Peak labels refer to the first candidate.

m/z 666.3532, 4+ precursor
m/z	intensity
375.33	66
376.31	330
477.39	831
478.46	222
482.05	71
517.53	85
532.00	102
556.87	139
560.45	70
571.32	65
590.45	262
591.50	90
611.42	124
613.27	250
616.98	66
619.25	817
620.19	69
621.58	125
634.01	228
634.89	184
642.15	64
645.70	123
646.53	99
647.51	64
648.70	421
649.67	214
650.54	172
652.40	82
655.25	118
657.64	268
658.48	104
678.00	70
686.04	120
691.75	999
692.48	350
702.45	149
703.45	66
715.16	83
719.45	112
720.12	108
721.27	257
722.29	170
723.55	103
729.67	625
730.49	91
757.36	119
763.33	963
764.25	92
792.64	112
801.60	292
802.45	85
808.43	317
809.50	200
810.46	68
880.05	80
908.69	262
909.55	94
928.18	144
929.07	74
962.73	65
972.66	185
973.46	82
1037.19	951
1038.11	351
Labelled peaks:
mz,ion
376.31,y_1 +K[+229.1629]
477.39,y_2 +T
590.45,y_3 +I
719.45,y_4 +E
556.87,y_7++ +HQQ
621.58,y_8++ +E
678.00,y_9++ +I
801.60,y_11++ +C[+57.0215]S
928.18,y_14++ +PGV
619.25,y_14+++
808.43,b_5
611.42,b_9++
908.69,b_14++
972.66,b_15++ +Q
1037.19,b_16++ +E
478.46,y_2 M+1
591.50,y_3 M+1
809.50,b_5 M+1
Peptide call: [+229.1629]-QISYSPGVC[+57.0215]SIEHQQEITK[+229.1629] (confidence 0.99)
Modified residues: a TMT 6/10/11-plex tag on the N-terminus, carbamidomethylation on C9 and a TMT 6/10/11-plex tag on K19
Elemental formula: C110[13C]8H190N28[15N]2O37S
Precursor error: -0.0 ppm
Bond coverage: 11 of 18
Residues the ladder does not order: Q1-S5, P6-V8, H13-Q14

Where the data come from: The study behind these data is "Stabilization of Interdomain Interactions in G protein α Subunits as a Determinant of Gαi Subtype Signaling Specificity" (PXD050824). Taxonomy: Homo sapiens. Digest: trypsin. Setup: Orbitrap Fusion, CID. Fragments were measured at unit resolution, so match them within 0.5 m/z.